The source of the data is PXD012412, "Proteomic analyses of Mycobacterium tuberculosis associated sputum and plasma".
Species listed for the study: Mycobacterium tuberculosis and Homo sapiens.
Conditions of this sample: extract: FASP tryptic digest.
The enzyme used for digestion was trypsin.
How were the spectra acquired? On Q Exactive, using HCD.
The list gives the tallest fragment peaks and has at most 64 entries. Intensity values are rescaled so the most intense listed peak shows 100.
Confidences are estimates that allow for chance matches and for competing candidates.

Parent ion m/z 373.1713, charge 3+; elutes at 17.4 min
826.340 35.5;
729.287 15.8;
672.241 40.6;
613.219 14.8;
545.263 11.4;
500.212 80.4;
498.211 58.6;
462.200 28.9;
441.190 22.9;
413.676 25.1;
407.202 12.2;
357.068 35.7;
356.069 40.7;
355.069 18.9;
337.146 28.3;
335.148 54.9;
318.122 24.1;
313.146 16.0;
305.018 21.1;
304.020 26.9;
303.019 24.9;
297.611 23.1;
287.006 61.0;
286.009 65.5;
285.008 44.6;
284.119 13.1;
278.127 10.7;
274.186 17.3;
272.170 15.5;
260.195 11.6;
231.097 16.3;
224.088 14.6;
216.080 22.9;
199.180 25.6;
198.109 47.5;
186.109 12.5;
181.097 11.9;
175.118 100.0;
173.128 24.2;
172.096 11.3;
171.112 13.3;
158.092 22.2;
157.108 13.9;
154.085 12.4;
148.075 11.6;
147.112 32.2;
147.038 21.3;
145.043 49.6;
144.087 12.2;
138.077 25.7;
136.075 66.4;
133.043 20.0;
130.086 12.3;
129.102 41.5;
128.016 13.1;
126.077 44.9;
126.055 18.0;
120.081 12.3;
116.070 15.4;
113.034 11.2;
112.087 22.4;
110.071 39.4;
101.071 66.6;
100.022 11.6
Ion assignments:
y1 +R	175.118
y2 +P	272.170
y5 +C(cam)C(cam)H	729.287
y6 +P	826.340
y6 2+	413.676
y7 2+ +P	462.200
y1-H2O	157.108
y1-NH3	158.092
imm H	110.071
imm R-NH3	112.087
imm C(cam)	133.043
Proposed peptides:
  PPPPC(cam)C(cam)HPR (confidence 0.98)
Modifications: carbamidomethylation on C5 and carbamidomethylation on C6
Molecular formula: C47H72N16O12S2
Theoretical neutral mass: 1116.4957 Da
Intensity explained: 19%
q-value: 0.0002
Observed mass: 1116.492 Da
Order taken from the database: C5-H7